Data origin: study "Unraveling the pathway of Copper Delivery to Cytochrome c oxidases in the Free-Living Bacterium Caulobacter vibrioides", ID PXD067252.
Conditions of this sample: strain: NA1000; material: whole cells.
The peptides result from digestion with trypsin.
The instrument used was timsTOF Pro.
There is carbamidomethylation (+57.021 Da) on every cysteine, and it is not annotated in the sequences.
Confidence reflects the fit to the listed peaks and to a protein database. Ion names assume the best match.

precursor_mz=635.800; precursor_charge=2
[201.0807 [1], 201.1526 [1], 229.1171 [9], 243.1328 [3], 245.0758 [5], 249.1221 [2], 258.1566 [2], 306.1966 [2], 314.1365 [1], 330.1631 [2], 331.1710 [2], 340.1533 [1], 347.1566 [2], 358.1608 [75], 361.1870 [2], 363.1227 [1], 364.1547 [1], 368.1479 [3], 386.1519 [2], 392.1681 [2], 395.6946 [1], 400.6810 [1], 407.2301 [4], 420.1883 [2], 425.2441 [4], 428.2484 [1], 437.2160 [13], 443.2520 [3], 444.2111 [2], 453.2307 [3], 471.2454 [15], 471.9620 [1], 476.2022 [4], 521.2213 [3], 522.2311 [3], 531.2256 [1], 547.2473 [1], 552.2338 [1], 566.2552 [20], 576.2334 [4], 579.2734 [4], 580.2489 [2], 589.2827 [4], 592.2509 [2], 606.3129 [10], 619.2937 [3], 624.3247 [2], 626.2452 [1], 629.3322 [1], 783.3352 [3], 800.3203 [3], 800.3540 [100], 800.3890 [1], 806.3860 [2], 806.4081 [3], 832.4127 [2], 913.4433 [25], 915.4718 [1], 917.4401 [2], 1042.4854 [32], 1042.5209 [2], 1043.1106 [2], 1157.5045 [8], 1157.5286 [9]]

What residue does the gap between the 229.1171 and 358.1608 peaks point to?
Spacing 129.0437 -> glutamate (E), residue mass 129.0426.

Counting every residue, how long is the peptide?
10 residues in total.

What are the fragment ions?
y3 +FDR 437.2160; y4 +E 566.2552; y6 +YA 800.3540; y6(2+) 400.6810; y7 +L 913.4433; y8 +E 1042.4854; y9 +D 1157.5045; b2 +LD 229.1171; b3 +E 358.1608; b4 +L 471.2454; y3-NH3 420.1883; y5-H2O 619.2937; y6-NH3 783.3352; y6-NH3(2+) 392.1681; b3-H2O 340.1533; b4-H2O 453.2307; a3 330.1631; a4 443.2520; int EL 243.1328; int DE 245.0758; int DELY 521.2213

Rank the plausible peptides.
LDELYAEFDR - confident, 99%

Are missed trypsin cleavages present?
No, none.

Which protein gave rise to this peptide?
TetR family transcriptional regulator (CCNA_00770, A0A0H3C5I9), residues 66 to 75.

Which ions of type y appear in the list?
y3, y4, y6, y7, y8 and y9.